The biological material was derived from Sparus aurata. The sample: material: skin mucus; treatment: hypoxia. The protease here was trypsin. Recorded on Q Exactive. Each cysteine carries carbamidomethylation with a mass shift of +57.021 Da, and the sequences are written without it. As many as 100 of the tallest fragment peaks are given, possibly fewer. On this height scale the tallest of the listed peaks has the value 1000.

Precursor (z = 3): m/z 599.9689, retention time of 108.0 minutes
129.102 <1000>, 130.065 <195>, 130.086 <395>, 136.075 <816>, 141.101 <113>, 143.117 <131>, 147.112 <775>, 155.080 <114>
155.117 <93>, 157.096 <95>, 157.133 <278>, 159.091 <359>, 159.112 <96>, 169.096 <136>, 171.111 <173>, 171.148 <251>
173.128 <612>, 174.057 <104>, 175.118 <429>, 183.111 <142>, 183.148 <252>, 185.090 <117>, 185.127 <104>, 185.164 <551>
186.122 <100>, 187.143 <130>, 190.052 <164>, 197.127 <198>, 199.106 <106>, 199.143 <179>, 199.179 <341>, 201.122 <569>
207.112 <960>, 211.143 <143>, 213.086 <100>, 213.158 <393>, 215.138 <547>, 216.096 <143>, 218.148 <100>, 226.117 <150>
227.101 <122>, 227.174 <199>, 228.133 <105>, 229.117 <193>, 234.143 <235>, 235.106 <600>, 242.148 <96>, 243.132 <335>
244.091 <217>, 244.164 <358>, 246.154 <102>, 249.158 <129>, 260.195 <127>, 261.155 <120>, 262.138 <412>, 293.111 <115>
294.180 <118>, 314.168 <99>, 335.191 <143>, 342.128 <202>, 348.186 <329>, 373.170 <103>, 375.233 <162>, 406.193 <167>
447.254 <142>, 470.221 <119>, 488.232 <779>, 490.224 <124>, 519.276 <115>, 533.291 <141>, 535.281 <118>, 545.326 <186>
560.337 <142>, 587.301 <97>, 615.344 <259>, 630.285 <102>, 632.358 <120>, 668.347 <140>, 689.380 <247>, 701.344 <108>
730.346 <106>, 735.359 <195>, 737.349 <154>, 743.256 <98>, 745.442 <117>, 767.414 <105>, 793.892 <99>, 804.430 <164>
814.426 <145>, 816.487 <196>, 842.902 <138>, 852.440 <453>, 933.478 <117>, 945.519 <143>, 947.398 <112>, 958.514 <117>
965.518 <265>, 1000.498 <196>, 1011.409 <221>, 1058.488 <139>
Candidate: LSQAFNHWLNVPEDK (confident, 99%)
Calculated mass: 1796.8846 Da; Precursor mass error: +0.2 ppm; Intensity explained: 28%; Bonds covered: 10 of 14; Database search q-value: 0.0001; Protein: Geranylgeranyl pyrophosphate synthase (GGPS1, A0A671VKC2); Location: 32-46; Taxon: Sparus aurata; Stretches of unproven order: A4-H7, P12-E13
Identified fragments: 129.102: y(1)-H2O, 130.086: y(1)-NH3, 147.112: y(1), 159.091: imm(W), 173.128: a(2), 183.111: b(2)-H2O, 201.122: b(2), 262.138: y(2), 342.128: int. PED, 373.170: y(3)-H2O, 470.221: y(4)-H2O, 488.232: y(4), 587.301: y(5), 701.344: y(6), 735.359: y(12)^2, 814.426: y(7), 842.902: y(14)^2, 1000.498: y(8)
Another precursor seems to contribute: SFLYEIVSNK [z=2] - 235.106: b(2), 261.155: y(2), 348.186: y(3), 447.254: y(4), 560.337: y(5), 689.380: y(6), 852.440: b(7), 965.518: y(8)